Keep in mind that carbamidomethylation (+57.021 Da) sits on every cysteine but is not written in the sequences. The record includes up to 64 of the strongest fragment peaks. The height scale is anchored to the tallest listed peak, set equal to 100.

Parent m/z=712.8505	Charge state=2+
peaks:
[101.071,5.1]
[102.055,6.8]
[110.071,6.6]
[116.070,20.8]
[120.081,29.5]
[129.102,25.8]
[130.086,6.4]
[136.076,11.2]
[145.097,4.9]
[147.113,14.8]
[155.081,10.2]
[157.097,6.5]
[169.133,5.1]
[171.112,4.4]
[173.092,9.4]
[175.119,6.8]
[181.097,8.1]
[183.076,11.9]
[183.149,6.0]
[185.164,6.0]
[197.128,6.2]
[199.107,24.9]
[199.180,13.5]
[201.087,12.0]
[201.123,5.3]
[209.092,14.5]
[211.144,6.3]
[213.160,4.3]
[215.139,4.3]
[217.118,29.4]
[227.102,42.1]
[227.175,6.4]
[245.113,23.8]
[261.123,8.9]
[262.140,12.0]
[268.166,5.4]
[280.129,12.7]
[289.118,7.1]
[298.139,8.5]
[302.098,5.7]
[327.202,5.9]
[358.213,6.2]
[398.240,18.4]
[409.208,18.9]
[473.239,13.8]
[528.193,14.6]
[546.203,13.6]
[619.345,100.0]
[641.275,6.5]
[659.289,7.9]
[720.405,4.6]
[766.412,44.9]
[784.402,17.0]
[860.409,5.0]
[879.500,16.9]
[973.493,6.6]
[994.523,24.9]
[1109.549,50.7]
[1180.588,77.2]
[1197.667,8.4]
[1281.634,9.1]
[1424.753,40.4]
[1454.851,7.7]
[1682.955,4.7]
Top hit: [+42.0106]-TTADDLFPLFDK
Reliability: leaning, 75%
Observed mass: 1423.686 Da
Peak identities: 116.070 (a1) | 120.081 (immonium F) | 129.102 (y1-H2O) | 130.086 (y1-NH3) | 145.097 (int. TA-CO) | 147.113 (y1) | 155.081 (int. TA-H2O) | 173.092 (int. TA) | 183.149 (int. PL-CO) | 211.144 (int. PL) | 217.118 (a2) | 227.102 (b2-H2O) | 245.113 (b2) | 262.140 (y2) | 298.139 (b3-H2O) | 302.098 (int. ADD) | 358.213 (int. LFP) | 409.208 (y3) | 473.239 (int. DLFP) | 528.193 (b5-H2O) | 546.203 (b5) | 619.345 (y5) | 641.275 (b6-H2O) | 659.289 (b6) | 766.412 (y6) | 879.500 (y7) | 994.523 (y8) | 1109.549 (y9) | 1180.588 (y10) | 1281.634 (y11)

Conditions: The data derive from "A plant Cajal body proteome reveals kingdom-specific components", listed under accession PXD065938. The sample derives from Nicotiana benthamiana. Experimental condition: material: leaf nuclear fractions and isolated Cajal bodies; extract: fluorescence-activated sorted nuclei and particles, crosslink reversed; method: label-free, Orbitrap Exploris 480, top20 HCD; pooled peak list. Digest: trypsin. Peaks come from MaxQuant's processed lists, in which most multiply charged fragments are given as 1+.